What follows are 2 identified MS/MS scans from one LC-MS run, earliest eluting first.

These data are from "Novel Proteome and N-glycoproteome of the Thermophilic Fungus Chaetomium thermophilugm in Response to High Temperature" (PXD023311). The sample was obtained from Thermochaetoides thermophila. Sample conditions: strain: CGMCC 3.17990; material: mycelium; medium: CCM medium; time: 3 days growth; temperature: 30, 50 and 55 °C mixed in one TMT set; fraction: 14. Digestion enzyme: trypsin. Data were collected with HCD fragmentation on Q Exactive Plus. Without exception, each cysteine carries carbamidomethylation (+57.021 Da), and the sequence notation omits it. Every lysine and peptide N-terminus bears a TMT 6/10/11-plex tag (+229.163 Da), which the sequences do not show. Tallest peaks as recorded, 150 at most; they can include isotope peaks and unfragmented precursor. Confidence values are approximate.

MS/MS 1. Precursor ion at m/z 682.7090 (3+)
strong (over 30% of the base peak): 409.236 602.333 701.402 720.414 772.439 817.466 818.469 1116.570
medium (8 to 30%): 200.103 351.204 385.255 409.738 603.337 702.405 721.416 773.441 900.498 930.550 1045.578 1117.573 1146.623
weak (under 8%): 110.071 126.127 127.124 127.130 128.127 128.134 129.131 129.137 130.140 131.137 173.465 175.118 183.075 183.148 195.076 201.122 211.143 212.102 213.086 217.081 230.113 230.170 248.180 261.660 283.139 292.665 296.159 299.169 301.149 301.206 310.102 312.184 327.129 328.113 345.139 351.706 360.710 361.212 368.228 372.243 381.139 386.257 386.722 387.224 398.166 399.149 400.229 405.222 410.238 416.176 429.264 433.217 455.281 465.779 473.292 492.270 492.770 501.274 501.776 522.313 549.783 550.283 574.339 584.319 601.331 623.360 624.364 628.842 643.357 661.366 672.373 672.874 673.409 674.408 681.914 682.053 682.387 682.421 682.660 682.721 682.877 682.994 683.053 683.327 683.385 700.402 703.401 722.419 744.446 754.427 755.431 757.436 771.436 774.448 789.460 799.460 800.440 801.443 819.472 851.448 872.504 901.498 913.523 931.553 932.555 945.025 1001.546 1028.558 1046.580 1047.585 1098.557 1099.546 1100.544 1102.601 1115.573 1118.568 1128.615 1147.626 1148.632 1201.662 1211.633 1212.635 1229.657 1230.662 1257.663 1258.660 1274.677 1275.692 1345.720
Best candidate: AATEVAQTDLPPTHPIR
Confidence: secure
Modified residues: only the fixed ones
Cleavages seen: 15 of 16
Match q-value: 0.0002
Species: Chaetomium thermophilum
Labelled peaks:
y7	817.47
b5	701.40
b4	602.33
b6	772.44
y7 M+1	818.47
y7(2+)	409.24
y6	720.41
b9	1116.57
y8	930.55
b5 M+1	702.41
y7(2+) M+1	409.74
y10	1146.62
y9	1045.58
b9 M+1	1117.57
b6 M+1	773.44
y3	385.26
b4 M+1	603.34
y6 M+1	721.42
b7	900.50
internal-AQ	200.10
y8 M+1	931.55
y6(2+)	360.71
b10	1229.66
y10 M+1	1147.63
y9 M+1	1046.58
y7-NH3	800.44
a5	673.41
y5	623.36
b9-NH3	1099.55
b3	473.29
y4	522.31
y7 M+2	819.47
internal-QTD	345.14
y1	175.12
internal-QTD-H2O	327.13
internal-PPTH	433.22
b2	372.24
b7 M+1	901.50
y11	1274.68
b10 M+1	1230.66
b9 M+2	1118.57
b9-H2O	1098.56
internal-QT-H2O	212.10
tag ion	230.17
reporter ion	127.12
reporter ion	127.13
internal-AQTD	416.18
a4	574.34
b1	301.21
internal-AQT-H2O	283.14
b9-NH3 M+1	1100.54
immonium H	110.07
reporter ion	128.13
reporter ion	129.13
y3 M+1	386.26
y7-NH3 M+1	801.44
y4(2+)	261.66
b6 M+2	774.45
reporter ion	129.14
reporter ion	128.13
b8	1001.55
y6(2+) M+1	361.21
b4-H2O	584.32
reporter ion	131.14
internal-QT	230.11
internal-TD	217.08
reporter ion	126.13
y8(2+)	465.78
a7	872.50
y7-H2O	799.46
internal-LP	211.14
reporter ion	130.14
a10	1201.66
y3-NH3	368.23
y12	1345.72
y7(2+) M+2	410.24
b3-H2O	455.28
y11-NH3	1257.66
a6	744.45
y11-H2O(2+)	628.84
y11-NH3 M+1	1258.66
y8-NH3	913.52
b6-H2O	754.43
internal-PPTHPI	643.36
a5 M+1	674.41
b10-NH3	1212.64
y10 M+2	1148.63
y8 M+2	932.56
y7-H2O(2+)	400.23
internal-PPT	296.16
internal-VAQ	299.17
y5 M+1	624.36
internal-AQT	301.15
internal-LP-CO	183.15
y6 M+2	722.42
y10-H2O	1128.62
y9-NH3	1028.56
b10-H2O	1211.63
y9 M+2	1047.59
y5(2+)	312.18
b6-H2O M+1	755.43

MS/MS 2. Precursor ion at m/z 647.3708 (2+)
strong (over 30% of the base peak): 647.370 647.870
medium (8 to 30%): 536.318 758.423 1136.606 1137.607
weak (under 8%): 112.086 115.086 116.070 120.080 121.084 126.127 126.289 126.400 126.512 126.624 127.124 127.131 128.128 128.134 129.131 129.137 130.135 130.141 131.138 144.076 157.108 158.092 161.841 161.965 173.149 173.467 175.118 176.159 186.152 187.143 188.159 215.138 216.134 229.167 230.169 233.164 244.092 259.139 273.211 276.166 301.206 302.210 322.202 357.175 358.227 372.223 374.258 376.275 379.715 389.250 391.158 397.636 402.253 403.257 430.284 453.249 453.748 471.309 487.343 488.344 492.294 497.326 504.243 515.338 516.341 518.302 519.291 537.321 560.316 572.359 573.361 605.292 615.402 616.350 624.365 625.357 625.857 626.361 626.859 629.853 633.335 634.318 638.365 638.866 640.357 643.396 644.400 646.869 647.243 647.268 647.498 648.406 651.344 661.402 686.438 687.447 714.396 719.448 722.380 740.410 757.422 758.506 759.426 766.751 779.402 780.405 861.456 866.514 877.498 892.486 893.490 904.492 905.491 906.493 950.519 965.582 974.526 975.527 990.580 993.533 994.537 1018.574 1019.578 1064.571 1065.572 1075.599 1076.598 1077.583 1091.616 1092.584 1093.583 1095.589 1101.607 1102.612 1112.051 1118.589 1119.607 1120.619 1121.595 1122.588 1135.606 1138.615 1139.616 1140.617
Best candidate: ATIGADFLTR
Confidence: secure
Modified residues: only the fixed ones
Cleavages seen: 9 of 9
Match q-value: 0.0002
Species: Chaetomium thermophilum
Labelled peaks:
precursor(2+)	647.37
precursor(2+) M+1	647.87
b6	758.42
y4	536.32
b7	905.49
y9	993.53
reporter ion	129.14
b6 M+1	759.43
y1	175.12
tag ion	230.17
reporter ion	131.14
reporter ion	130.14
reporter ion	128.13
b8	1018.57
b1	301.21
reporter ion	128.13
y7	779.40
b2	402.25
y4 M+1	537.32
reporter ion	129.13
immonium F	120.08
precursor-H2O(2+)	638.37
y9 M+1	994.54
y2-NH3	259.14
b3	515.34
reporter ion	127.13
y8	892.49
reporter ion	127.12
a1	273.21
b7 M+1	906.49
reporter ion	126.13
b5	643.40
precursor-H2O(2+) M+1	638.87
b8 M+1	1019.58
b4	572.36
y7 M+1	780.41
y8 M+1	893.49
y1-NH3	158.09
a3	487.34
a7	877.50
y3-NH3	372.22
y2	276.17
a2	374.26
b9-H2O	1101.61
y4-NH3	519.29
reporter ion	130.14
y6	722.38
internal-TI	215.14
y5	651.34
a8	990.58
b3 M+1	516.34
immonium R-NH3	112.09
y3	389.25
a5	615.40
y5-NH3	634.32
b2 M+1	403.26
internal-TI-CO	187.14
internal-GAD	244.09
b1 M+1	302.21
b4 M+1	573.36
b5 M+1	644.40
internal-IGAD	357.18
y9-H2O	975.53
b6-H2O	740.41
y5-H2O	633.34
y1-H2O	157.11
b9-H2O M+1	1102.61
b3-H2O	497.33
a3 M+1	488.34
y4-H2O	518.30
internal-GADF	391.16
immonium F M+1	121.08